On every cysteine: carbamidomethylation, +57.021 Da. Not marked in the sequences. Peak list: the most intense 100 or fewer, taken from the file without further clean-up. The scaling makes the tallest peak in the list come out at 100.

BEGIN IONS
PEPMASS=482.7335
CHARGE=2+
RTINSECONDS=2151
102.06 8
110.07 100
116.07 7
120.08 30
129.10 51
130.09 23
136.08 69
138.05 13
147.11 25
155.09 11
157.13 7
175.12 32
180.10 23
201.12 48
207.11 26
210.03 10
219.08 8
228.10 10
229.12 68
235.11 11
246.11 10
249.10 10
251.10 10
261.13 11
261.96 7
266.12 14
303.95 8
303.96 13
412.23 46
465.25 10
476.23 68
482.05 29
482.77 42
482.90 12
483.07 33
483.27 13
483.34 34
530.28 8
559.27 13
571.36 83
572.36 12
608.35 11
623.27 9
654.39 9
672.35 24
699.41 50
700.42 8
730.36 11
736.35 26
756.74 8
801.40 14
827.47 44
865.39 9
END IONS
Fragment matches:
imm. E: 102.06
y1: 175.12
a2: 201.12
b2: 229.12
y4-CH4SO: 412.23
y4: 476.23
y5-CH4SO: 559.27
y5: 623.27
y6-CH4SO: 672.35
y6: 736.35
y7: 865.39
Interpretation: VELM(ox)PGM(ox)R
Match probability: 99%
Close rivals: none in contention
PTMs: oxidation on M4 and oxidation on M7
Mass error: +0.7 ppm
Matched intensity: 27%
Bonds covered: 5 of 7
Protein match: Protein flightless-1 homolog (Flii, Q9JJ28)
Location: 757-764
Species: Mus musculus
Neutral mass: 963.452 Da
Stretches of unproven order: P5-M7

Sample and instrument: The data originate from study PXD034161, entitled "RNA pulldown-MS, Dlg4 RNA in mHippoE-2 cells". The sample material stems from Mus musculus. Sample conditions: strain: mHippoE-2; material: hippocampal cell line lysate; extract: RNA pulldown, streptavidin-agarose, biotin elution. Digestion: trypsin. What were the spectra measured on? Q Exactive HF.